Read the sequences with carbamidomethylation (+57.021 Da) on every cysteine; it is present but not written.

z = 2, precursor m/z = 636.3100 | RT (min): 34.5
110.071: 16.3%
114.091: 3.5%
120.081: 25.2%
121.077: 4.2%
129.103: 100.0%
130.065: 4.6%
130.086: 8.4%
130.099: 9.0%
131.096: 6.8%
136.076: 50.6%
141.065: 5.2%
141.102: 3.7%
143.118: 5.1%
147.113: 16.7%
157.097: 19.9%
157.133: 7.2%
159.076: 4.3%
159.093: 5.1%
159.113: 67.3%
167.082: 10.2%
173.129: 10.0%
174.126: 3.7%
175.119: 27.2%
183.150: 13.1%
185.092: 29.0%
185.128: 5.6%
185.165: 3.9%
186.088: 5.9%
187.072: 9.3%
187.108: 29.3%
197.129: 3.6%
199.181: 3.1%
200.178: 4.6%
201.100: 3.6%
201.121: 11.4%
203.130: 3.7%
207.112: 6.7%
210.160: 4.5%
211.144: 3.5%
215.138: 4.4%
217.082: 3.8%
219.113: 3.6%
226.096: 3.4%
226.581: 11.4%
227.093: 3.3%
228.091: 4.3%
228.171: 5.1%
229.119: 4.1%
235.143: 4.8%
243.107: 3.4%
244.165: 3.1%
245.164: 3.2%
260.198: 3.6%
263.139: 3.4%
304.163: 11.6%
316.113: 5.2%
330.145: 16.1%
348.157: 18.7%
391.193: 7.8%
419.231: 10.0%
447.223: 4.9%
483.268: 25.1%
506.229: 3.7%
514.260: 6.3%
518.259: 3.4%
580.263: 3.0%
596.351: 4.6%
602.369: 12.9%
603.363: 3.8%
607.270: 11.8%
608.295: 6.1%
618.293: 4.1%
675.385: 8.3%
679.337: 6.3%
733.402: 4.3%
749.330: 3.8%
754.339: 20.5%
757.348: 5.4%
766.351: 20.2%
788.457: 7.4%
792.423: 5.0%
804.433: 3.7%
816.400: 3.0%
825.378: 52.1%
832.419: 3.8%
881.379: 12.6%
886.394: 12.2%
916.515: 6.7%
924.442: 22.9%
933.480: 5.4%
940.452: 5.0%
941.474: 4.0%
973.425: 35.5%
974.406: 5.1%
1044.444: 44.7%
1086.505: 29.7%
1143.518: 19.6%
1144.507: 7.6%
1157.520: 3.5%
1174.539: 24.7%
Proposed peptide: KVYDWFEER
Reliability: 0.99
Modifications: none
Mass error: +5.7 ppm
Share of listed intensity explained: 21%
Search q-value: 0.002
Protein: Cytochrome b6 (petB, P56773)
Precursor neutral mass: 1270.605 Da
Order not shown by the fragments: W5-E7
Annotation:
| m/z | ion |
|---|---|
| 175.119 | y1 |
| 304.163 | y2 |
| 766.351 | y5 |
| 881.379 | y6 |
| 1044.444 | y7 |
| 1143.518 | y8 |
| 228.171 | b2 |
| 749.330 | y5-NH3 |
| 210.160 | b2-H2O |
| 211.144 | b2-NH3 |
| 200.178 | a2 |
| 120.081 | imm. F |
| 136.076 | imm. Y |
| 159.093 | imm. W |

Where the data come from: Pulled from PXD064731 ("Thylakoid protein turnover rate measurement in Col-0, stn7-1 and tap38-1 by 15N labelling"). Origin (species): Arabidopsis thaliana. Experimental condition: strain: Col-0; genotype: wild type; treatment: 15N metabolic labelling. Proteolytic enzyme: trypsin. The measurements used Orbitrap Exploris 240 as the mass spectrometer and HCD for fragmentation.